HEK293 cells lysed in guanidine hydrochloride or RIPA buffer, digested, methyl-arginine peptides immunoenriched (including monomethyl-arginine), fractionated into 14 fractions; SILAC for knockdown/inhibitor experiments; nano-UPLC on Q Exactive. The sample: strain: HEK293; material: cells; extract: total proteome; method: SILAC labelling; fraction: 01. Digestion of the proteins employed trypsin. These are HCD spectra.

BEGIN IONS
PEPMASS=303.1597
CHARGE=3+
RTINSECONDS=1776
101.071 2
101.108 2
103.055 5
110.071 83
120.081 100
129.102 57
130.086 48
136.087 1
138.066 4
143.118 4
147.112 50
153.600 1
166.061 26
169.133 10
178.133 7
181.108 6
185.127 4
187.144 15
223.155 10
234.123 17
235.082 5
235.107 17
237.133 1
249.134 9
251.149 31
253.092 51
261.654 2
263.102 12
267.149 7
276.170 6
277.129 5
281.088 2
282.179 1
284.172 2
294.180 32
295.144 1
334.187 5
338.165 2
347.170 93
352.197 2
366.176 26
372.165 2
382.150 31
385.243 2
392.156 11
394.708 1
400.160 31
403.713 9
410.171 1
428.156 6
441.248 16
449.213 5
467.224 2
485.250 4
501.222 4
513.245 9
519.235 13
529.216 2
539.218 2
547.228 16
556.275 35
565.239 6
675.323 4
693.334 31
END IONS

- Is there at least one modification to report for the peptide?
  No, nothing to report.

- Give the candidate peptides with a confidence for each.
  TIHDFFK, 99%

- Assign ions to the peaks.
  147.112,y1
294.180,y2
441.248,y3
556.275,y4
693.334,y5
347.170,y5++
403.713,y6++
352.197,b3
467.224,b4
129.102,y1-H2O
130.086,y1-NH3
276.170,y2-H2O
675.323,y5-H2O
338.165,y5-H2O++
394.708,y6-H2O++
334.187,b3-H2O
449.213,b4-H2O
187.144,a2
223.155,int. IH-CO
235.107,int. DF-CO
251.149,int. IH
253.092,int. HD
263.102,int. DF
267.149,int. FF-CO
295.144,int. FF
366.176,int. IHD
400.160,int. HDF
410.171,int. DFF
513.245,int. IHDF
547.228,int. HDFF
101.108,imm K
110.071,imm H
120.081,imm F

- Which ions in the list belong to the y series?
  y1, y2, y3, y4, y5 and y6.